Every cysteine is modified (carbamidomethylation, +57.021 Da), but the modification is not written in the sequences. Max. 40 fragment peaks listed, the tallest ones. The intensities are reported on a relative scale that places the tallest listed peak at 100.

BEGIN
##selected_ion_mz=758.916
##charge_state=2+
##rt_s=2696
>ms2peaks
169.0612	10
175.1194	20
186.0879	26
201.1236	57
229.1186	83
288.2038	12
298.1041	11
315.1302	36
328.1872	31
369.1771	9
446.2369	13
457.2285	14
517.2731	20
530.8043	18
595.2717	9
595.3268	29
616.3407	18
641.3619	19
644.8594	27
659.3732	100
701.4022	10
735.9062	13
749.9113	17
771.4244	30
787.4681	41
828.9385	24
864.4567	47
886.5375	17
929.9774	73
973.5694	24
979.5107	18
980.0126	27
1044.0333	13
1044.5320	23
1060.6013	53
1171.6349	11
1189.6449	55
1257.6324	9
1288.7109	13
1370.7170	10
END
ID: DLVESSVKPGSSALK
ID confidence: 0.99
Modified residues: none; Backbone bonds with an ion: 10 of 14; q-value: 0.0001; Protein's organism: Chlamydomonas reinhardtii; Stretches of unproven order: P9-A13
Interpreted peaks:
- a2, 201.1236
- b2, 229.1186
- b3, 328.1872
- b4, 457.2285
- y11²⁺, 530.8043
- y12²⁺, 595.3268
- y7-H2O, 641.3619
- y13²⁺, 644.8594
- y7, 659.3732
- y14²⁺, 701.4022
- prec-H2O²⁺, 749.9113
- y8, 787.4681
- y9, 886.5375
- y10, 973.5694
- y11, 1060.6013
- y12-H2O, 1171.6349
- y12, 1189.6449
- b13, 1257.6324
- y13, 1288.7109
- b14, 1370.7170

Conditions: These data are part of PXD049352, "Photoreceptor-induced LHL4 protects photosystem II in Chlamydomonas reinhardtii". The biological source of the sample is Chlamydomonas reinhardtii. Enzyme: trypsin. Analysis was carried out on Orbitrap Exploris 480.